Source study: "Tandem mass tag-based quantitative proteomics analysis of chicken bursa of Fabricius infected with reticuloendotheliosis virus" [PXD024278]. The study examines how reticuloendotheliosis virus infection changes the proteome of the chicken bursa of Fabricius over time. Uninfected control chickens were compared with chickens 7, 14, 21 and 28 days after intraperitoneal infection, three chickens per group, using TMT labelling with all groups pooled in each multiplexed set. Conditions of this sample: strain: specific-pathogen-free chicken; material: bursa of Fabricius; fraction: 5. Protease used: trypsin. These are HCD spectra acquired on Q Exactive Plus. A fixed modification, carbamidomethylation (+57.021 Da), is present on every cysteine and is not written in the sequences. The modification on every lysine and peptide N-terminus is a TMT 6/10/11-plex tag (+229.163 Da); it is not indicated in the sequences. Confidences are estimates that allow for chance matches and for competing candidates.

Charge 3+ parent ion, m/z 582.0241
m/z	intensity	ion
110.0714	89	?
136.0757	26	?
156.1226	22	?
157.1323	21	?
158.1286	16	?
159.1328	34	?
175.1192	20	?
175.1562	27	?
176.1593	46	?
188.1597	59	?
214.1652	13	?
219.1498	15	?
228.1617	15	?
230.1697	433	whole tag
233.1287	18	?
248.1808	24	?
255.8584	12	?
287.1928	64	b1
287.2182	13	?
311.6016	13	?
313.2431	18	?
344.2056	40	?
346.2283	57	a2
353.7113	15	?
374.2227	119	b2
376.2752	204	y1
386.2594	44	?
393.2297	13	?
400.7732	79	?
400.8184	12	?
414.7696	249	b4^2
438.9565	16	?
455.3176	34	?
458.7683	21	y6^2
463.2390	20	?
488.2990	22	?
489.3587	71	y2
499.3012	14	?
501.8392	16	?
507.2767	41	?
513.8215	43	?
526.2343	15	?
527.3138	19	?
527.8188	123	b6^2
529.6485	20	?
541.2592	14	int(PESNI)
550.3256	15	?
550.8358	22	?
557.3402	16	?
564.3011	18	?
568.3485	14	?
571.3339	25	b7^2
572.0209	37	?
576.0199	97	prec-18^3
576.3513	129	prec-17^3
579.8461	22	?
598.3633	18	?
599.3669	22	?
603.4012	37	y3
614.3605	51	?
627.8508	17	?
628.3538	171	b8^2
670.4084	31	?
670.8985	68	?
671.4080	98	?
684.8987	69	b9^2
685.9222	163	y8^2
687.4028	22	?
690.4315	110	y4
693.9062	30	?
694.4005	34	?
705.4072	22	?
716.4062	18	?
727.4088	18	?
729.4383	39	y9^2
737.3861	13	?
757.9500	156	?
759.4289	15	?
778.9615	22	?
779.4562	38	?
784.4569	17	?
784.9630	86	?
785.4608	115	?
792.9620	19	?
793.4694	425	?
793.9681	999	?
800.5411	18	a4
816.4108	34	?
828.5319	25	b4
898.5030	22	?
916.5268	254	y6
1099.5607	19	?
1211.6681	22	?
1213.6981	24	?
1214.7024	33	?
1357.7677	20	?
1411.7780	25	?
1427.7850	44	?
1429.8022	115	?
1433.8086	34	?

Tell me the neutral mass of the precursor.
From (m/z − 1.00728) × 3 we get 1743.050 Da.

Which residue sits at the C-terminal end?
K, that is, lysine.

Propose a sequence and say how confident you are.
  GSPKPESNIK: 99%

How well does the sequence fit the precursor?
The expected m/z is 582.0239, making the error +0.3 ppm.

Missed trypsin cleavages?
None were missed.

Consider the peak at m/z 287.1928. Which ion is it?
The signal at m/z 287.1928 is annotated b1: the first residue (G), charge 1+.